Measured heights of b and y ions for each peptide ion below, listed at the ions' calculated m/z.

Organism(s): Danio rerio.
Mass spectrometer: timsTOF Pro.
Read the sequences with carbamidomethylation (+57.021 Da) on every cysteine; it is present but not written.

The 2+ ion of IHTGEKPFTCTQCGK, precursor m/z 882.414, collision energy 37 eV
251.150 776 b2
352.198 586 b3
364.165 466 y3
409.219 310 b4
492.223 535 y4
538.262 517 b5
593.271 724 y5
666.357 362 b6
753.302 1000 y6
854.349 569 y7
1098.471 155 y9
1171.556 328 b10
1412.630 155 y12
1513.677 448 y13

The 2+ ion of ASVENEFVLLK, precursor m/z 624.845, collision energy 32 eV
258.145 393 b3
260.197 1000 y2
373.281 669 y3
387.187 251 b4
472.349 718 y4
501.230 350 b5
619.418 933 y5
630.273 190 b6
748.460 681 y6
777.341 166 b7
862.503 368 y7
876.410 325 b8
989.494 294 b9
991.546 393 y8
1090.614 429 y9
1177.646 135 y10

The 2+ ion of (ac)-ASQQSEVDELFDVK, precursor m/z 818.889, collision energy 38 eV
246.181 479 y2
329.146 277 b3
361.208 542 y3
457.204 702 b4
508.277 787 y4
544.236 1000 b5
621.361 404 y5
673.279 117 b6
750.403 660 y6
772.347 106 b7
865.430 553 y7
887.374 542 b8
964.499 319 y8
1016.417 96 b9
1093.541 468 y9
1180.573 234 y10
1276.569 96 b11
1308.632 106 y11

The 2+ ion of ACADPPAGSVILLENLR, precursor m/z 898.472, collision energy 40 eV
232.075 492 b2
288.203 310 y2
303.112 206 b3
402.246 71 y3
418.139 1000 b4
515.192 730 b5
531.289 675 y4
612.245 325 b6
644.373 500 y5
683.282 175 b7
740.303 246 b8
757.457 476 y6
827.335 270 b9
870.541 333 y7
926.404 159 b10
969.609 365 y8
1039.488 151 b11
1056.641 341 y9
1113.663 111 y10
1152.572 167 b12
1184.700 167 y11
1281.753 389 y12
1378.805 222 y13
1493.832 71 y14

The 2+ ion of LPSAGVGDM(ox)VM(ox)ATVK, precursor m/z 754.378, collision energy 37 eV
246.181 148 y2
298.176 383 b3
347.229 309 y3
369.213 531 b4
418.266 284 y4
426.235 309 b5
525.303 1000 b6
565.301 420 y5
664.370 346 y6
697.352 580 b8
811.405 111 y7
926.432 259 y8
943.455 123 b10
983.454 691 y9
1139.543 123 y11
1210.581 148 y12
1394.665 136 y14

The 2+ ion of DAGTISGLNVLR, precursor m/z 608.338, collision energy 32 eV
187.071 270 b2
244.093 281 b3
288.203 169 y2
345.140 719 b4
387.271 302 y3
458.225 169 b5
501.314 252 y4
545.257 50 b6
602.278 158 b7
614.398 334 y5
671.420 658 y6
715.362 130 b8
758.452 234 y7
871.536 1000 y8
972.584 194 y9
1029.605 140 y10

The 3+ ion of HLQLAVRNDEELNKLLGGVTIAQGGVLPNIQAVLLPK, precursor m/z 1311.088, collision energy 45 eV
244.166 854 y2
251.150 652 b2
357.250 921 y3
470.334 517 y4
524.288 393 b9^2+
569.402 101 y5
640.439 865 y6
653.331 730 b11^2+
830.942 472 b14^2+
887.484 270 b15^2+
916.554 225 y18^2+
944.026 292 b16^2+
972.537 101 b17^2+
1047.569 259 b9
1050.582 618 b19^2+
1092.678 506 y10
1101.105 393 b20^2+
1157.647 1000 b21^2+
1193.166 236 b22^2+
1205.762 214 y11
1257.195 573 b23^2+
1257.263 124 y25^2+
1305.655 101 b11
1313.805 382 y26^2+
1314.217 214 b25^2+
1361.851 101 y13

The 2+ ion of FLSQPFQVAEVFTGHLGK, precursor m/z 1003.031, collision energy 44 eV
261.160 208 b2
317.218 654 y3
348.192 677 b3
454.277 254 y4
476.250 608 b4
511.299 592 y5
573.303 500 b5
612.346 85 y6
720.372 100 b6
759.415 1000 y7
848.430 69 b7
858.483 362 y8
947.499 562 b8
987.526 254 y9
1018.536 85 b9
1058.563 885 y10
1147.578 69 b10
1157.631 639 y11
1246.647 69 b11
1285.690 269 y12
1393.715 69 b12
1432.758 138 y13
1529.811 246 y14

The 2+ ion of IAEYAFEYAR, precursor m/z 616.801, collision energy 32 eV
314.171 833 b3
409.219 1000 y3
538.262 750 y4
548.271 683 b5
685.330 367 y5
756.367 967 y6
919.431 150 y7
1048.473 483 y8
1119.510 633 y9

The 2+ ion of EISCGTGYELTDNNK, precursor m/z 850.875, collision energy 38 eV
243.134 610 b2
261.156 678 y2
330.166 169 b3
375.199 169 y3
490.197 1000 b4
490.226 729 y4
547.218 525 b5
591.273 983 y5
648.266 322 b6
704.357 949 y6
705.287 339 b7
833.400 627 y7
868.351 508 b8
996.463 356 y8
1053.485 305 y9
1154.532 525 y10
1211.554 186 y11
1371.584 424 y12
1458.617 153 y13

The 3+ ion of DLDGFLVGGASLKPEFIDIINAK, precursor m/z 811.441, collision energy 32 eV
229.118 256 b2
344.145 267 b3
401.167 311 b4
445.277 100 y4
548.235 500 b5
558.361 111 y5
580.322 267 y10^2+
644.369 444 y11^2+
661.319 367 b6
744.427 544 y13^2+
760.388 411 b7
779.946 667 y14^2+
808.456 367 y15^2+
817.409 422 b8
836.967 389 y16^2+
874.430 111 b9
886.501 1000 y17^2+
943.043 256 y18^2+
1102.602 289 y21^2+
1145.584 122 b12
1159.636 500 y10
1487.847 556 y13

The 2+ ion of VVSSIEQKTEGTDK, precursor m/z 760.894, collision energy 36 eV
199.144 318 b2
262.140 57 y2
286.176 363 b3
363.187 217 y3
373.208 191 b4
420.209 115 y4
486.292 287 b5
549.251 338 y5
615.335 146 b6
650.299 1000 y6
743.393 83 b7
778.394 318 y7
906.453 204 y8
972.536 70 b9
1035.495 76 y9
1148.579 57 y10
1259.648 76 b12
1322.643 134 y12

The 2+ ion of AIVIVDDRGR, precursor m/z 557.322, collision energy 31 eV
232.140 246 y2
284.197 637 b3
388.242 771 y3
397.281 525 b4
496.349 190 b5
503.268 654 y4
611.376 212 b6
618.295 508 y5
717.364 1000 y6
726.403 207 b7
830.448 123 y7
882.504 229 b8
929.516 274 y8
939.526 106 b9

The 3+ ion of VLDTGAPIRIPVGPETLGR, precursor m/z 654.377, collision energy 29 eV
213.160 274 b2
328.187 439 b3
336.687 274 y6^2+
429.234 458 b4
446.272 70 y4
462.269 363 b9^2+
463.259 395 y9^2+
486.256 293 b5
518.811 229 b10^2+
557.293 127 b6
567.338 439 b11^2+
575.315 388 y5
597.851 312 y11^2+
616.872 458 b12^2+
645.382 363 b13^2+
654.393 261 y12^2+
672.367 274 y6
702.920 790 y13^2+
729.389 191 y7
738.438 414 y14^2+
758.430 248 b15^2+
766.949 414 y15^2+
767.430 452 b8
808.954 306 b16^2+
817.473 854 y16^2+
828.457 76 y8
874.986 1000 y17^2+
923.531 299 b9
925.510 134 y9
931.528 592 y18^2+
1036.615 293 b10